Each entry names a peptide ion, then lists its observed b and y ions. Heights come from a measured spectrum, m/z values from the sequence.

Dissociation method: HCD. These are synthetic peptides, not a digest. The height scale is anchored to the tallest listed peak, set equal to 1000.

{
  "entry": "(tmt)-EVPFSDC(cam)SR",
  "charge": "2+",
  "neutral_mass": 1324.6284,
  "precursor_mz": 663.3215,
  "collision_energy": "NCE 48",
  "peakList": [[175.1190, 270, "y1+"], [262.1510, 120, "y2+"], [359.2128, 1000, "b1+"], [458.2812, 600, "b2+"], [537.2086, 30, "y4+"], [555.3340, 60, "b3+"], [624.2406, 50, "y5+"], [702.4024, 60, "b4+"], [771.3090, 20, "y6+"], [789.4344, 20, "b5+"], [868.3618, 80, "y7+"], [967.4302, 30, "y8+"]]
}

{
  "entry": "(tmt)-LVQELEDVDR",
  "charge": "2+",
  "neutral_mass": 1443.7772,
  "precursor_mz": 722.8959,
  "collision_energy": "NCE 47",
  "peakList": [[175.1190, 1000, "y1+"], [290.1459, 90, "y2+"], [343.2543, 520, "b1+"], [389.2143, 460, "y3+"], [442.3227, 270, "b2+"], [504.2412, 110, "y4+"], [570.3813, 210, "b3+"], [633.2839, 20, "y5+"], [699.4238, 220, "b4+"], [746.3679, 50, "y6+"], [812.5079, 40, "b5+"], [875.4105, 20, "y7+"], [941.5505, 10, "b6+"], [1003.4691, 10, "y8+"], [1056.5775, 40, "b7+"], [1102.5375, 20, "y9+"]]
}

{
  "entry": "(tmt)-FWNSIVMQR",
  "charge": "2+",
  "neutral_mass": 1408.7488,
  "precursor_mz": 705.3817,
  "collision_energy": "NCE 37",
  "peakList": [[175.1190, 1000, "y1+"], [303.1775, 140, "y2+"], [377.2386, 790, "b1+"], [434.2180, 180, "y3+"], [533.2864, 170, "y4+"], [563.3179, 260, "b2+"], [646.3705, 150, "y5+"], [677.3608, 410, "b3+"], [733.4025, 270, "y6+"], [764.3929, 1000, "b4+"], [847.4454, 450, "y7+"], [877.4769, 920, "b5+"], [976.5453, 690, "b6+"], [1033.5248, 820, "y8+"], [1107.5858, 210, "b7+"]]
}

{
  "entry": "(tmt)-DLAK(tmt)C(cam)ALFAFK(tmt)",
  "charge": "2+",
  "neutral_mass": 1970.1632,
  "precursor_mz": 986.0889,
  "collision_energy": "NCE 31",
  "peakList": [[345.1971, 170, "b1+"], [376.2757, 460, "y1+"], [458.2812, 100, "b2+"], [523.3442, 330, "y2+"], [529.3184, 110, "b3+"], [594.3813, 310, "y3+"], [615.8677, 50, "b7++"], [689.4019, 100, "b8++"], [721.9333, 120, "y8++"], [724.9204, 170, "b9++"], [741.4497, 240, "y4+"], [757.4519, 110, "y9++"], [798.4547, 110, "b10++"], [813.9939, 1000, "y10++"], [854.5338, 110, "y5+"], [886.5762, 240, "b4+"], [925.5709, 110, "y6+"], [1046.6069, 100, "b5+"], [1085.6016, 220, "y7+"], [1117.6440, 150, "b6+"], [1230.7280, 200, "b7+"], [1377.7965, 200, "b8+"], [1442.8594, 70, "y8+"], [1448.8336, 210, "b9+"], [1513.8965, 50, "y9+"], [1595.9020, 140, "b10+"]]
}

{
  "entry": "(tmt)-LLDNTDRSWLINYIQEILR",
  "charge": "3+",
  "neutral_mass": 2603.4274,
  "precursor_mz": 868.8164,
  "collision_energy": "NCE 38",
  "peakList": [[175.1190, 1000, "y1+"], [288.2030, 110, "y2+"], [343.2543, 600, "b1+"], [401.2871, 330, "y3+"], [456.3383, 200, "b2+"], [529.2956, 150, "b7++"], [530.3297, 100, "y4+"], [571.3653, 720, "b3+"], [572.8116, 60, "b8++"], [658.3882, 230, "y5+"], [665.8513, 160, "b9++"], [685.4082, 140, "b4+"], [722.3933, 360, "b10++"], [771.4723, 230, "y6+"], [778.9354, 260, "b11++"], [786.4559, 90, "b5+"], [835.9568, 790, "b12++"], [852.4832, 570, "y13++"], [901.4828, 460, "b6+"], [909.9967, 40, "y14++"], [917.4885, 420, "b13++"], [934.5356, 290, "y7+"], [960.5205, 100, "y15++"], [974.0305, 240, "b14++"], [1017.5420, 530, "y16++"], [1038.0598, 150, "b15++"], [1048.5786, 590, "y8+"], [1057.5840, 40, "b7+"], [1075.0554, 80, "y17++"], [1102.5811, 220, "b16++"], [1131.5975, 210, "y18++"], [1144.6160, 30, "b8+"], [1161.6626, 470, "y9+"], [1215.6652, 170, "b18++"], [1274.7467, 270, "y10+"], [1443.7793, 50, "b10+"], [1460.8260, 150, "y11+"], [1547.8580, 190, "y12+"], [1556.8634, 40, "b11+"]]
}

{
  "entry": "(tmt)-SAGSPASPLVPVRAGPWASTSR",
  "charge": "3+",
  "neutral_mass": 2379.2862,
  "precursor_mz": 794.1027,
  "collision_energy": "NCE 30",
  "peakList": [[175.1190, 479, "y1+"], [262.1510, 70, "y2+"], [317.2022, 394, "b1+"], [363.1987, 28, "y3+"], [388.2393, 268, "b2+"], [445.2608, 169, "b3+"], [450.2307, 56, "y4+"], [521.2678, 42, "y5+"], [532.2928, 634, "b4+"], [544.7834, 56, "y10++"], [642.8440, 253, "y12++"], [692.3782, 70, "y13++"], [700.3827, 268, "b6+"], [724.9248, 239, "b13++"], [787.4147, 803, "b7+"], [788.9540, 141, "b15++"], [797.4467, 239, "y15++"], [804.3999, 85, "y7+"], [840.9626, 113, "y16++"], [861.4213, 169, "y8+"], [876.4812, 70, "y17++"], [925.0076, 930, "y18++"], [930.5201, 141, "b17++"], [932.4584, 282, "y9+"], [966.0386, 183, "b18++"], [968.5236, 183, "y19++"], [997.0343, 578, "y20++"], [997.5516, 1000, "b9+"], [1009.5547, 155, "b19++"], [1032.5529, 620, "y21++"], [1060.0785, 169, "b20++"], [1088.5596, 42, "y10+"], [1096.6200, 451, "b10+"], [1103.5945, 465, "b21++"], [1284.6808, 70, "y12+"]]
}

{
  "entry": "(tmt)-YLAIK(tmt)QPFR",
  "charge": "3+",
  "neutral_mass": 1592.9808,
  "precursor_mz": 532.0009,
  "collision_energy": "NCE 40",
  "peakList": [[175.1190, 990, "y1+"], [210.1237, 40, "y3++"], [322.1874, 40, "y2+"], [393.2336, 580, "b1+"], [419.2401, 340, "y3+"], [452.7820, 60, "y5++"], [506.3176, 500, "b2+"], [509.3240, 70, "y6++"], [524.3520, 1000, "b5++"], [544.8425, 220, "y7++"], [547.2987, 120, "y4+"], [577.3547, 850, "b3+"], [588.3813, 770, "b6++"], [601.3846, 360, "y8++"], [636.9077, 30, "b7++"], [690.4388, 280, "b4+"], [710.4418, 220, "b8++"], [904.5566, 130, "y5+"], [1017.6407, 120, "y6+"], [1088.6777, 150, "y7+"], [1201.7618, 90, "y8+"]]
}

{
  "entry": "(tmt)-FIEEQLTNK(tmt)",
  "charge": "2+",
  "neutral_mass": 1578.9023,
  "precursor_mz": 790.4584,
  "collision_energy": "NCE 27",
  "peakList": [[376.2757, 480, "y1+"], [377.2386, 760, "b1+"], [490.3227, 1000, "b2+"], [591.3663, 680, "y3+"], [619.3653, 620, "b3+"], [704.4504, 360, "y4+"], [748.4079, 510, "b4+"], [832.5090, 410, "y5+"], [876.4664, 390, "b5+"], [961.5516, 370, "y6+"], [989.5505, 300, "b6+"], [1090.5981, 510, "b7+"], [1203.6782, 350, "y8+"], [1204.6411, 180, "b8+"]]
}

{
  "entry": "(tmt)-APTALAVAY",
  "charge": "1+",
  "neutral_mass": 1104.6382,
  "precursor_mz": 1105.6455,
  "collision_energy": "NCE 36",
  "peakList": [[182.0812, 10, "y1+"], [253.1183, 20, "y2+"], [301.2073, 930, "b1+"], [398.2601, 80, "b2+"], [499.3078, 390, "b3+"], [570.3448, 1000, "b4+"], [683.4290, 940, "b5+"], [754.4661, 840, "b6+"], [853.5345, 180, "b7+"], [924.5716, 40, "b8+"]]
}

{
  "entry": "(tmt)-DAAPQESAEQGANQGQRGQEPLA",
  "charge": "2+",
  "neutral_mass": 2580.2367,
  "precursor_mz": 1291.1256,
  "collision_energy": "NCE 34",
  "peakList": [[203.1390, 30, "y2+"], [300.1918, 110, "y3+"], [345.1971, 490, "b1+"], [416.2343, 550, "b2+"], [429.2344, 20, "y4+"], [487.2714, 1000, "b3+"], [584.3242, 30, "b4+"], [712.3827, 90, "b5+"], [841.4253, 130, "b6+"], [928.4573, 60, "b7+"], [955.4955, 60, "y9+"], [984.4720, 50, "b17++"], [999.4944, 50, "b8+"], [1012.9828, 20, "b18++"], [1047.9935, 40, "y20++"], [1077.0121, 60, "b19++"], [1083.5542, 30, "y10+"], [1119.0308, 10, "y22++"], [1128.5371, 80, "b9+"], [1141.5333, 220, "b20++"], [1190.0598, 20, "b21++"], [1197.5970, 40, "y11+"], [1246.6018, 70, "b22++"], [1256.5956, 50, "b10+"], [1268.6342, 30, "y12+"], [1313.6171, 20, "b11+"], [1325.6556, 80, "y13+"], [1384.6542, 20, "b12+"], [1453.7142, 60, "y14+"], [1498.6971, 10, "b13+"], [1582.7568, 30, "y15+"], [1626.7557, 10, "b14+"], [1653.7939, 30, "y16+"], [1740.8259, 40, "y17+"], [1869.8685, 20, "y18+"]]
}

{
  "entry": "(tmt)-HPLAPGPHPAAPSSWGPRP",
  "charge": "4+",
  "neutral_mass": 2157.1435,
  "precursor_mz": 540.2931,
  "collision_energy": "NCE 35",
  "peakList": [[116.0706, 30, "y1+"], [184.1182, 40, "b1++"], [232.6446, 70, "b2++"], [272.1717, 40, "y2+"], [289.1866, 250, "b3++"], [306.6663, 20, "y5++"], [324.7052, 310, "b4++"], [346.2012, 100, "b8+++"], [367.2291, 1000, "b1+"], [369.2245, 150, "y3+"], [401.7423, 210, "b6++"], [402.2311, 110, "b10+++"], [425.9102, 70, "b11+++"], [426.2459, 580, "y4+"], [442.2247, 80, "y8++"], [450.2687, 30, "b7++"], [464.2819, 50, "b2+"], [518.7981, 280, "b8++"], [527.9355, 30, "y16+++"], [561.7881, 50, "y11++"], [577.3660, 150, "b3+"], [602.8431, 210, "b10++"], [612.3253, 260, "y5+"], [630.3176, 30, "y12++"], [638.3616, 430, "b11++"], [648.4031, 320, "b4+"], [699.3573, 260, "y6+"], [707.3547, 50, "y14++"], [730.4040, 60, "b13++"], [755.8811, 390, "y15++"], [773.9200, 50, "b14++"], [786.3893, 170, "y7+"], [791.3997, 210, "y16++"], [802.4773, 90, "b6+"], [883.4421, 350, "y8+"], [954.4792, 130, "y9+"], [1025.5164, 90, "y10+"], [1036.5890, 30, "b8+"], [1122.5691, 330, "y11+"]]
}

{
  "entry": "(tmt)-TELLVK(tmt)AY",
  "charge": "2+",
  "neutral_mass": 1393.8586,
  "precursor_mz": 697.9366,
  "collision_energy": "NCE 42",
  "peakList": [[182.0812, 20, "y1+"], [331.2179, 240, "b1+"], [460.2605, 950, "b2+"], [571.8811, 240, "b6++"], [573.3445, 1000, "b3+"], [607.3997, 70, "b7++"], [610.3762, 400, "y3+"], [686.4286, 1000, "b4+"], [709.4446, 260, "y4+"], [785.4970, 410, "b5+"], [822.5287, 150, "y5+"], [935.6127, 80, "y6+"], [1064.6553, 50, "y7+"]]
}

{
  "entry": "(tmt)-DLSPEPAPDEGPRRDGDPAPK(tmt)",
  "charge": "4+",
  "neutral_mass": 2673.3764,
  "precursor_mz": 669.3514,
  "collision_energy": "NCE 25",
  "peakList": [[465.5949, 40, "y11+++"], [473.3285, 40, "y2+"], [508.6091, 80, "y12+++"], [621.3129, 10, "b15+++"], [635.3323, 90, "y16+++"], [641.4184, 370, "y4+"], [678.6624, 1000, "b17+++"], [710.6974, 10, "y18+++"], [771.4086, 50, "b5+"], [1151.5781, 30, "b9+"]]
}